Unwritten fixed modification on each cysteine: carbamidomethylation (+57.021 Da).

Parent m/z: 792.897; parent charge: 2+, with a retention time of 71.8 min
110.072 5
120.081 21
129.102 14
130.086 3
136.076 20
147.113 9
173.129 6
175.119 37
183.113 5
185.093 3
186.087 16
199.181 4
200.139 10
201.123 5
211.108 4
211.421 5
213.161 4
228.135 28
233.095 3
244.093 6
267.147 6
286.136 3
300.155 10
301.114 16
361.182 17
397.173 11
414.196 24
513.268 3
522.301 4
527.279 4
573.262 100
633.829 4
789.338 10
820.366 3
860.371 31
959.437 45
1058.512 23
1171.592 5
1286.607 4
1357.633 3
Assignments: y1 +R (175.119), y3 +AD (361.182), y5 +PD (573.262), y7 +TD (789.338), y8 +A (860.371), y9 +V (959.437), y10 +V (1058.512), y11 +L (1171.592), y12 +D (1286.607), y13 +A (1357.633), b2 +LN (228.135), b4 +AD (414.196), b5 +L (527.279), b2-NH3 (211.108), b4-NH3 (397.173), a2 (200.139), int(NA) (186.087), int(LV) (213.161), int(ADL) (300.155), int(NAD) (301.114)
Leading candidate: LNADLVVATDPDADR [0.99]
Mods: none | Molecular formula: C66H109N19O26 | Intensity explained: 75% | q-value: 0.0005

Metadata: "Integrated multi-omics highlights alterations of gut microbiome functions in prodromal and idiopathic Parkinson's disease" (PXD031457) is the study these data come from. Conditions of this sample: organism: human gut metagenome; material: feces. Digestion: trypsin. The mass spectrometer was Q Exactive HF.